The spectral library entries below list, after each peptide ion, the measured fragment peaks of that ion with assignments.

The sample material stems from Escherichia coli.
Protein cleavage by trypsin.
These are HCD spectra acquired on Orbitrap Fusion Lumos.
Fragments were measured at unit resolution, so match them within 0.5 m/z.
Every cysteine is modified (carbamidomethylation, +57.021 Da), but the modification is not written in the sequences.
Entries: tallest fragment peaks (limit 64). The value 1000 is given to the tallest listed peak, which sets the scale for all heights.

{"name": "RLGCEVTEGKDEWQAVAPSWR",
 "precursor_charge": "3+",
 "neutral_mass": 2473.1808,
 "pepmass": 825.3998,
 "mz_array": [112.2, 128.1, 129.1, 136.0, 138.1, 152.1, 157.1, 159.2, 170.1, 175.2, 186.2, 188.2, 204.3, 211.2, 218.1, 228.3, 239.2, 256.2, 412.2, 466.7, 488.4, 528.3, 545.3, 546.4, 600.1, 610.4, 614.6, 616.4, 617.4, 623.5, 687.7, 688.5, 715.4, 716.4, 758.7, 766.8, 767.4, 772.4, 786.5, 787.5, 795.8, 804.5, 808.7, 816.4, 817.4, 818.0, 819.7, 888.6, 897.6, 914.5, 915.6, 917.5, 945.5, 946.5, 950.6, 1002.6, 1003.6, 1019.6, 1100.7, 1164.8, 1198.8, 1396.9, 1450.0, 1496.0],
 "intensity_array": [153, 97, 324, 153, 136, 209, 139, 264, 244, 507, 155, 240, 104, 246, 142, 120, 114, 170, 107, 144, 1000, 158, 239, 103, 145, 103, 167, 517, 188, 220, 193, 118, 478, 196, 135, 102, 146, 104, 497, 242, 152, 784, 158, 141, 236, 728, 139, 119, 106, 355, 185, 113, 184, 133, 143, 167, 104, 141, 166, 908, 183, 326, 112, 104],
 "ion": ["", "", "a1", "", "", "", "y1-H2O", "imm. W", "", "y1", "", "", "", "", "", "", "", "", "", "", "", "y4-NH3", "y4", "y4 isotope", "", "", "", "y5 or b5", "", "b11++", "", "", "y6 or b6", "", "", "", "", "", "y7", "y7 isotope", "", "", "", "b7", "", "", "prec-H2O+++", "", "y8-NH3", "y8", "y8 isotope", "a8", "b8", "b8 isotope", "", "b9", "b9 isotope", "", "y9", "", "", "", "", ""]}
Probability: 99%

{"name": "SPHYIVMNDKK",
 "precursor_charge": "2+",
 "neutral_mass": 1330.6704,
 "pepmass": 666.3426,
 "mz_array": [110.2, 120.1, 129.2, 130.1, 136.1, 147.2, 157.1, 171.2, 175.1, 185.2, 199.2, 213.2, 214.2, 226.1, 235.2, 244.2, 261.2, 262.2, 273.1, 274.2, 275.2, 277.2, 292.2, 293.2, 301.2, 304.2, 322.1, 323.1, 358.2, 361.2, 376.2, 396.2, 414.3, 457.2, 478.1, 485.3, 489.4, 492.3, 504.3, 513.3, 565.5, 574.4, 598.4, 602.4, 603.3, 620.4, 633.9, 635.3, 644.3, 648.4, 649.3, 657.1, 658.0, 734.4, 847.5, 848.5, 873.4, 917.5, 1010.6, 1011.6, 1018.6, 1133.6, 1134.6, 1147.6],
 "intensity_array": [277, 128, 1000, 271, 248, 381, 241, 320, 374, 235, 132, 198, 143, 219, 222, 216, 168, 120, 581, 241, 637, 123, 180, 155, 779, 498, 341, 144, 120, 161, 141, 255, 303, 120, 135, 253, 122, 131, 219, 284, 198, 737, 198, 388, 126, 153, 580, 447, 132, 253, 209, 118, 160, 450, 582, 193, 241, 131, 710, 312, 161, 311, 121, 188],
 "ion": ["imm. H", "", "y1-H2O", "", "imm. Y", "y1", "a2", "", "", "b2", "", "", "", "", "", "", "", "", "", "", "y2", "", "", "", "", "b3-H2O", "b3", "", "", "", "", "", "", "a4", "", "b4", "", "", "y4", "", "", "y9++", "b5", "", "", "", "", "y5", "", "", "", "", "", "y6", "y7", "y7 isotope", "", "", "y8", "y8 isotope", "", "", "", "y9"]}
Probability: 99%

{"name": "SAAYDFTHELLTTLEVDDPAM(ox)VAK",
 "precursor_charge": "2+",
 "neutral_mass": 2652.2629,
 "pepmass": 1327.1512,
 "mz_array": [110.2, 112.1, 129.2, 130.1, 136.1, 147.1, 152.0, 159.1, 169.2, 171.2, 175.1, 183.2, 185.1, 201.2, 209.1, 211.2, 218.2, 226.2, 230.2, 242.2, 243.1, 244.2, 246.2, 252.1, 267.2, 270.3, 312.1, 313.2, 314.2, 316.1, 317.2, 330.2, 344.3, 362.2, 368.2, 383.2, 386.3, 387.2, 400.2, 415.2, 422.3, 464.2, 470.5, 486.2, 488.3, 490.2, 535.2, 536.3, 563.4, 568.4, 569.3, 632.3, 683.3, 687.3, 865.5, 875.4, 893.5, 1022.5, 1023.6, 1135.5, 1240.7, 1241.7, 1242.8, 1248.7],
 "intensity_array": [195, 227, 343, 231, 850, 196, 889, 313, 346, 212, 294, 225, 354, 234, 249, 221, 375, 262, 362, 222, 206, 283, 276, 311, 204, 268, 472, 615, 233, 473, 285, 301, 190, 191, 290, 242, 198, 250, 291, 307, 202, 246, 205, 275, 211, 193, 331, 220, 258, 1000, 291, 797, 216, 218, 236, 237, 257, 630, 297, 576, 854, 686, 296, 299],
 "ion": ["imm. H", "", "y1-H2O", "", "imm. Y", "y1", "", "b2", "", "", "", "", "", "y2-NH3", "", "", "y2", "", "b3", "", "", "", "", "", "", "", "", "", "", "", "y3", "", "", "", "", "", "", "", "", "", "", "y4", "", "", "", "b5-H2O", "y5", "", "", "", "", "y6", "", "", "a8", "b8-H2O", "b8", "b9", "b9 isotope", "b10", "", "", "", "b11"]}
Probability: 90%